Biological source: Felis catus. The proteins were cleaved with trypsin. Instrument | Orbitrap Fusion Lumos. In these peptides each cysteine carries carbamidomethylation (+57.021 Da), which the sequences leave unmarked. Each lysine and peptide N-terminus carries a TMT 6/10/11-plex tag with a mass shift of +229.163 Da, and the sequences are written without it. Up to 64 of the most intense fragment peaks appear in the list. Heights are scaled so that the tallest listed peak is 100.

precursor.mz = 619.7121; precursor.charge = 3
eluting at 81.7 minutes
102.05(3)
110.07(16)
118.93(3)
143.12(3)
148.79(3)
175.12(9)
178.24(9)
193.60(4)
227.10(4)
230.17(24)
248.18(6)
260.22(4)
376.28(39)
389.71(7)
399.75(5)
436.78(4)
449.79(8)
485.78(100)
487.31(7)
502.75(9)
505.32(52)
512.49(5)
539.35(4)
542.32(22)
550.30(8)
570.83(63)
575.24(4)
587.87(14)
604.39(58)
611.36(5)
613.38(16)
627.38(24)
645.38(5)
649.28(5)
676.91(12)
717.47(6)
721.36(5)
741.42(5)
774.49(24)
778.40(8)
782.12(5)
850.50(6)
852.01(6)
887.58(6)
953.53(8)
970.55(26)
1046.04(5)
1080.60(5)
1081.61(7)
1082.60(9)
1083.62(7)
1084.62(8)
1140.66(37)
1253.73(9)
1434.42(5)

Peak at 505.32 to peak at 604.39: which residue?
The gap equals 99.07 and corresponds to valine (V), which has a residue mass of 99.07.

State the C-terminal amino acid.
The residue is lysine (K).

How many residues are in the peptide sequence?
The peptide is 13 residues long.

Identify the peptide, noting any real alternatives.
RVLAEGDLGIVEK - confident, 99%

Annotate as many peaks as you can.
376.28 [y1+] | 505.32 [y2+] | 604.39 [y3+] | 717.47 [y4+] | 774.49 [y5+] | 887.58 [y6+] | 399.75 [b5++] | 970.55 [b7+] | 485.78 [b7++] | 542.32 [b8++] | 1140.66 [b9+] | 570.83 [b9++] | 1253.73 [b10+] | 627.38 [b10++] | 676.91 [b11++] | 741.42 [b12++] | 487.31 [y2-H2O+] | 953.53 [b7-NH3+] | 102.05 [imm. E] | 230.17 [cleaved tag]

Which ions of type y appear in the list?
y1, y2, y3, y4, y5 and y6.

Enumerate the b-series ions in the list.
b5, b7, b8, b9, b10, b11 and b12.